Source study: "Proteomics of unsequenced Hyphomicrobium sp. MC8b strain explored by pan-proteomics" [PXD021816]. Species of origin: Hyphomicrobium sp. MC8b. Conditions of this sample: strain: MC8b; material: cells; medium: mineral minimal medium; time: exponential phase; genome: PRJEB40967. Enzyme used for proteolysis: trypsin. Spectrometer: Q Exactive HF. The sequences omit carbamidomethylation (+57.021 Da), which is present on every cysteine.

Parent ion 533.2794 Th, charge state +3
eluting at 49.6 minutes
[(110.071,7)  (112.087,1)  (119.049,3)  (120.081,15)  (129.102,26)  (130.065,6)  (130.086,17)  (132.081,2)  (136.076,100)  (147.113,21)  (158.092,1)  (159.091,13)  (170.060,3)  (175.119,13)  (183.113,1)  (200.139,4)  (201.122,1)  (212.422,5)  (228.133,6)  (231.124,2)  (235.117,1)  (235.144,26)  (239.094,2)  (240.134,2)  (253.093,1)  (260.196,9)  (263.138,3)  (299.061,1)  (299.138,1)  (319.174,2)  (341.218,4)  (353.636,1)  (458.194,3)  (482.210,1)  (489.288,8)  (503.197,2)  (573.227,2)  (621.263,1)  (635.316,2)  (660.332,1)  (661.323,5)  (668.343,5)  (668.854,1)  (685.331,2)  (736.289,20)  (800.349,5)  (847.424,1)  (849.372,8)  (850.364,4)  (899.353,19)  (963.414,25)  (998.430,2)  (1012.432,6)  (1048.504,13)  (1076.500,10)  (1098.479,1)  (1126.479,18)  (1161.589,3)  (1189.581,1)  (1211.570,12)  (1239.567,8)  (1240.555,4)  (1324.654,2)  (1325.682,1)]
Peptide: VYYDRDADINLIK
Assignment confidence: 90%
Modified residues: none
Calculated monoisotopic mass: 1596.8148 Da
Mass error: +1.0 ppm
Explained intensity: 43%
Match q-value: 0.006
Measured neutral mass: 1596.816 Da
Fragment ions:
136.076  immonium Y
129.102  y(1)-H2O+
235.144  a(2)+
147.113  y(1)+
130.086  y(1)-NH3+
260.196  y(2)+
668.343  y(11)++
341.218  INL internal
263.138  b(2)+
998.430  b(8)+
112.087  immonium R-NH3